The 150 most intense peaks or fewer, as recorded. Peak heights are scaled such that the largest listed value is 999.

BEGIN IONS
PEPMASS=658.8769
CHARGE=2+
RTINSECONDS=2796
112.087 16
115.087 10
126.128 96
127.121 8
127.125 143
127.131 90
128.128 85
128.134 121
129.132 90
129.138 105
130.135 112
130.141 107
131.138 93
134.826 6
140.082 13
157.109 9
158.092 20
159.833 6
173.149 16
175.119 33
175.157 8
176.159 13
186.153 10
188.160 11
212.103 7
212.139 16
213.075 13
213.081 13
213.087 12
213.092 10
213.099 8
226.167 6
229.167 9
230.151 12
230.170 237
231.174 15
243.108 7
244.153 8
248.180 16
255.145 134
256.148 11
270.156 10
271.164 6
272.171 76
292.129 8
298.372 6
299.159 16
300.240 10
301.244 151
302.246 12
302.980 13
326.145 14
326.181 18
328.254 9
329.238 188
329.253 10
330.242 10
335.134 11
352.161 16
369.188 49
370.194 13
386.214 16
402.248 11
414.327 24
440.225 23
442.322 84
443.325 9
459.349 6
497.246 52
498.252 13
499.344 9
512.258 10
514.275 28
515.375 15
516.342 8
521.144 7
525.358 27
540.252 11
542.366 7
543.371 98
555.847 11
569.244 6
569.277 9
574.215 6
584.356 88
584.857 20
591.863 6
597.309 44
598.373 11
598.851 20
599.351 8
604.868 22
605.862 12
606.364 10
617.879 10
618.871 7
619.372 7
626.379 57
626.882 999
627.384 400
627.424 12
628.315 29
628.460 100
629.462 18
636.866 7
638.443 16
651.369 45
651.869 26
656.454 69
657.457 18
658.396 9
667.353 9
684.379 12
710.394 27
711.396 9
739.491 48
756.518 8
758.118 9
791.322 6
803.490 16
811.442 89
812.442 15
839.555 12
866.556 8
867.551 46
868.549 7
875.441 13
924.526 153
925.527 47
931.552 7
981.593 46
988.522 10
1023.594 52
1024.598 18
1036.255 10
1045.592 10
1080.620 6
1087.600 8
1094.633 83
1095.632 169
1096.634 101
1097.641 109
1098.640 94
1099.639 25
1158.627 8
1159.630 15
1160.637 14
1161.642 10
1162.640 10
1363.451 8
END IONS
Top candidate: [TMT6plex]-VLHSHLEPR (very high)
PTMs: a TMT 6/10/11-plex tag on the N-terminus; Formula: C56[13C]4H98N17[15N]O15; Calculated monoisotopic mass: 1315.7564 Da; Bonds covered: 5 of 8; Protein: Interferon-induced protein 44 (IFI44, A0A9L0T1K8); Protein's organism: Equus caballus; Observed mass: 1315.739 Da; Residues the ladder does not order: H3-S4, H5-E7
Peak identities: y1 = 175.119 | y2 = 272.171 | y5^2+ = 326.181 | y7 = 875.441 | y8 = 988.522 | b1 = 329.238 | b2 = 442.322 | b7 = 1045.592 | y1-H2O = 157.109 | y1-NH3 = 158.092 | y2-NH3 = 255.145 | a1 = 301.244 | a2 = 414.327 | immonium R-NH3 = 112.087 | intact tag = 230.170 | reporter = 126.128 | reporter = 127.121 | reporter = 127.125 | reporter = 127.131 | reporter = 128.128 | reporter = 128.134 | reporter = 129.132 | reporter = 129.138 | reporter = 130.135 | reporter = 130.141 | reporter = 131.138 | intact tag 13C = 231.174 | y2-NH3 13C = 256.148 | a1 13C = 302.246 | b1 13C = 330.242 | b2 13C = 443.325

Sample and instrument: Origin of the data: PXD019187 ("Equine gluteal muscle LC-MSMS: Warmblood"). The analysed material came from Equus caballus. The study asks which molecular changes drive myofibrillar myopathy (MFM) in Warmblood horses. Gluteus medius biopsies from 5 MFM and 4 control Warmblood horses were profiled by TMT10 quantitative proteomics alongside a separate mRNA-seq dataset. Recorded for this sample: strain: Warmblood; material: gluteus medius muscle; mixed groups: myofibrillar myopathy and control horses in one TMT10 set; extract: RIPA buffer protein extract, tryptic peptides. Proteins were proteolysed with trypsin. What were the spectra measured on? Q Exactive HF.